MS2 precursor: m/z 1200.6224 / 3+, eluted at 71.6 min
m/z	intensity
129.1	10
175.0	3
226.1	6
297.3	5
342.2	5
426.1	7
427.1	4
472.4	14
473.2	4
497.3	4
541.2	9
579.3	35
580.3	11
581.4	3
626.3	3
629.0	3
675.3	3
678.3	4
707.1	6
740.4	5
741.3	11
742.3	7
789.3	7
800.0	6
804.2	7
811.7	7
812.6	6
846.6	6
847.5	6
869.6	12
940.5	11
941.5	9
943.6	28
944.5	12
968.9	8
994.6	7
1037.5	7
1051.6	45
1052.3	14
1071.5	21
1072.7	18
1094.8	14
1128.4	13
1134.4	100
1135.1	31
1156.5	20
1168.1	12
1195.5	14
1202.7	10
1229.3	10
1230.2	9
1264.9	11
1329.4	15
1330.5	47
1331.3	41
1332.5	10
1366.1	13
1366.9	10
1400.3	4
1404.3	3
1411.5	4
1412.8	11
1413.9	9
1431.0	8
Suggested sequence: AKPQ(deam)AEDEAPPRPPLPELYSPEDQPPAVPPLPR
Confidence: tentative
Next best: AKPQAEDEAPPRPPLPELYSPEDQPPAVPPLPR at M+1 (doubtful); AKPQAEDEAPPRPPLPELYSPEDQ(deam)PPAVPPLPR (doubtful)
Source protein: Pleckstrin homology domain-containing family A member 7 (Plekha7, Q3UIL6); Organism: Mus musculus; Neutral mass: 3598.845 Da
Ion assignments for the first candidate: 175.0: y1 +R | 579.3: y5 | 678.3: y6 +V | 846.6: y8 +PA | 943.6: y9 +P | 472.4: y9++ | 1071.5: y10 +Q | 1412.8: y13 +PED | 707.1: y13++ | 1330.5: y24++ | 1366.1: y25++ +A | 1134.4: y31+++ | 297.3: b3 +AKP | 426.1: b4 +Q(deam) | 497.3: b5 +A | 626.3: b6 +E | 741.3: b7 +D | 800.0: b15++ | 1094.8: b20++ | 1264.9: b23++ +PED | 1329.4: b24++ +Q | 580.3: y5 isotope | 742.3: b7 isotope | 944.5: y9 isotope | 1072.7: y10 isotope | 1413.9: y13 isotope

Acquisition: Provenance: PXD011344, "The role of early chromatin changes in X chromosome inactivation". The sample material stems from Mus musculus. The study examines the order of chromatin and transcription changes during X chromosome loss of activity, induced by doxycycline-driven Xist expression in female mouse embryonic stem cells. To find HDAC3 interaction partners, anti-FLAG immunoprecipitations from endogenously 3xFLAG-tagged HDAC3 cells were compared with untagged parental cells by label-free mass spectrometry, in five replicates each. Recorded for this sample: strain: TX1072 female embryonic stem cell line or derived clone; material: embryonic stem cell nuclear extract; extract: anti-FLAG immunoprecipitation, on-bead digest. Protease: trypsin. MS/MS on Orbitrap Fusion, fragmentation by HCD. Fragments were measured at unit resolution, so match them within 0.5 m/z.